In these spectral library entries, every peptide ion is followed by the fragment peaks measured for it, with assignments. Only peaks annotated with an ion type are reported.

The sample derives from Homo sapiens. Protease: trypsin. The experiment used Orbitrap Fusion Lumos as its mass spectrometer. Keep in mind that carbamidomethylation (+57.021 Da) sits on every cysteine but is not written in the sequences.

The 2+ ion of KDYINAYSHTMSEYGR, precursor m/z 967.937
[
1415.6002;77 <y12>
1301.5625;40 <y11>
1230.5144;100 <y10>
1067.4640;88 <y9>
980.4399;63 <y8>
959.4305;33 <p-NH3^2>
843.3674;36 <y7>
742.3178;22 <y6>
244.1283;28 <b2>
226.1183;18 <b2-H2O>
175.1183;21 <y1>
]
Posterior probability: 99%

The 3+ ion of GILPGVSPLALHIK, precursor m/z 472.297
[
1034.6354;38 <y10>
977.6066;15 <y9>
878.5424;62 <y8>
791.5139;72 <y7>
694.4588;10 <y6>
581.3763;42 <y5>
566.3490;58 <y11^2>
557.3433;9 <y11-H2O^2>
551.3213;7 <int. PGVSPL>
532.3204;11 <int. PLALH>
510.3370;17 <y4>
439.7787;7 <y8^2>
438.2327;10 <int. PGVSP>
397.2556;32 <y3>
396.2606;11 <y7^2>
377.9008;15 <y11^3>
341.1814;33 <int. PGVS>
322.1881;9 <int. ALH>
284.1963;9 <b3>
260.1964;15 <y2>
254.1493;33 <int. PGV>
251.1494;15 <int. LH>
211.1438;7 <int. LP>
185.0921;6 <int. SP>
183.1488;13 <int. LP-CO>
171.1124;39 <b2>
155.0809;63 <int. PG>
147.1125;12 <y1>
143.1174;100 <a2>
130.0856;9 <y1-NH3>
129.1018;13 <y1-H2O>
127.0865;9 <int. PG-CO>
]
Posterior probability: 99%

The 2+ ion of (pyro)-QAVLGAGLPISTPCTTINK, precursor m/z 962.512
[
1231.6351;100 <y11>
934.4596;10 <y8>
833.4176;42 <y7>
580.3091;56 <b7>
523.2863;39 <b6>
452.2500;49 <b5>
424.2552;9 <a5>
395.2299;27 <b4>
367.2332;13 <a4>
299.1712;11 <int. LGAG>
282.1450;8 <b3>
261.1558;6 <y2>
215.1384;46 <int. TI>
211.1438;7 <int. LP>
183.1487;6 <int. LP-CO>
]
Posterior probability: 99%